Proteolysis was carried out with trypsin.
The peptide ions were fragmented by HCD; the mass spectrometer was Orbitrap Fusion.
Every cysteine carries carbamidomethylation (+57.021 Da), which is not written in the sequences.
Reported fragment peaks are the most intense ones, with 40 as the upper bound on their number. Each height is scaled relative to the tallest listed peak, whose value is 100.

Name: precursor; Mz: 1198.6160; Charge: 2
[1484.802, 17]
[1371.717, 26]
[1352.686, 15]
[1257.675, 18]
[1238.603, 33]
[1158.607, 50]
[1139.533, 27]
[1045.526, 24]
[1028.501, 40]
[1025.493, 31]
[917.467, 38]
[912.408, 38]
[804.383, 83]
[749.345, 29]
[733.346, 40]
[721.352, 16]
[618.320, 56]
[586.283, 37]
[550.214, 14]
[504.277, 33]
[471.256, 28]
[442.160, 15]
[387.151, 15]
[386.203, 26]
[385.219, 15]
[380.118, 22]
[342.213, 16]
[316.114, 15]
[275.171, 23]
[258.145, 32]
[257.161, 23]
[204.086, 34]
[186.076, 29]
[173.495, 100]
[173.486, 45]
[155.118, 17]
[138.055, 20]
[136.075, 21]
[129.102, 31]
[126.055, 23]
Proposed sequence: KAAAEDYYLNVIQIADNTQQK
How sure: 0.99
Modifications: none
Calculated monoisotopic mass: 2395.2020 Da
Bonds covered: 15 of 20
Order taken from the database: K1-A4, T18-Q19, Q20-K21
Peak identities: 275.171 [y2+] | 504.277 [y4+] | 618.320 [y5+] | 733.346 [y6+] | 804.383 [y7+] | 917.467 [y8+] | 1045.526 [y9+] | 1158.607 [y10+] | 1257.675 [y11+] | 1371.717 [y12+] | 1484.802 [y13+] | 342.213 [b4+] | 471.256 [b5+] | 586.283 [b6+] | 749.345 [b7+] | 912.408 [b8+] | 1025.493 [b9+] | 1139.533 [b10+] | 1238.603 [b11+] | 129.102 [y1-H2O+] | 257.161 [y2-H2O+] | 258.145 [y2-NH3+] | 385.219 [y3-H2O+] | 386.203 [y3-NH3+] | 1028.501 [y9-NH3+] | 721.352 [a7+] | 316.114 [internal AED] | 387.151 [internal AAED] | 442.160 [internal DYY] | 136.075 [imm. Y]